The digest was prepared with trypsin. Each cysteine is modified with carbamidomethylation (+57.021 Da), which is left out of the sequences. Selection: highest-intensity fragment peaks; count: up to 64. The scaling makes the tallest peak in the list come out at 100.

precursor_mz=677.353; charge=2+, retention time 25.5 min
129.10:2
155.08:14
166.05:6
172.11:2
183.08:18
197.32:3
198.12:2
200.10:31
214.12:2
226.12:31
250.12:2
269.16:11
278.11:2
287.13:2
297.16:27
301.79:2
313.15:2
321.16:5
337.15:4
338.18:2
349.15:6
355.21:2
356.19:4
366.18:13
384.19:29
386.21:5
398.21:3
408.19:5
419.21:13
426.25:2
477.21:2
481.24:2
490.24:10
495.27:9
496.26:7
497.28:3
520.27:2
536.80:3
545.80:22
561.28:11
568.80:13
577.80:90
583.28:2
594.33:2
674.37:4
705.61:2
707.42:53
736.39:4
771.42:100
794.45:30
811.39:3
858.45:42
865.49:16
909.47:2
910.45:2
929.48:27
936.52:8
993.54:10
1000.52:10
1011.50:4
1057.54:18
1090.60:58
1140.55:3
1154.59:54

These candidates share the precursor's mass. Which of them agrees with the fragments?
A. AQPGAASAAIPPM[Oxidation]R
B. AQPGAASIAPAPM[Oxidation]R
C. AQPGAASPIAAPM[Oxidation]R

Final answer: C, AQPGAASPIAAPM[Oxidation]R. The matched b and y ions number 12 for A, 13 for B and 15 for C.

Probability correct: 0.98
Identified fragments: 419.21 -> y3 +PM[Oxidation]R, 490.24 -> y4 +A, 561.28 -> y5 +A, 674.37 -> y6 +I, 771.42 -> y7 +P, 386.21 -> y7^2, 858.45 -> y8 +S, 929.48 -> y9 +A, 1000.52 -> y10 +A, 1057.54 -> y11 +G, 1154.59 -> y12 +P, 577.80 -> y12^2, 200.10 -> b2 +AQ, 297.16 -> b3 +P, 583.28 -> b7, 355.21 -> y3-CH4SO, 426.25 -> y4-CH4SO, 497.28 -> y5-CH4SO, 707.42 -> y7-CH4SO, 794.45 -> y8-CH4SO, 865.49 -> y9-CH4SO, 936.52 -> y10-CH4SO, 520.27 -> y11-H2O^2, 1090.60 -> y12-CH4SO, 545.80 -> y12-CH4SO^2, 568.80 -> y12-H2O^2, 183.08 -> b2-NH3, 337.15 -> b4-NH3, 408.19 -> b5-NH3, 172.11 -> a2, 269.16 -> a3, 155.08 -> int. PG, 198.12 -> int. QP-CO, 226.12 -> int. QP, 287.13 -> int. GAAS, 384.19 -> int. PGAAS, 481.24 -> int. PGAASP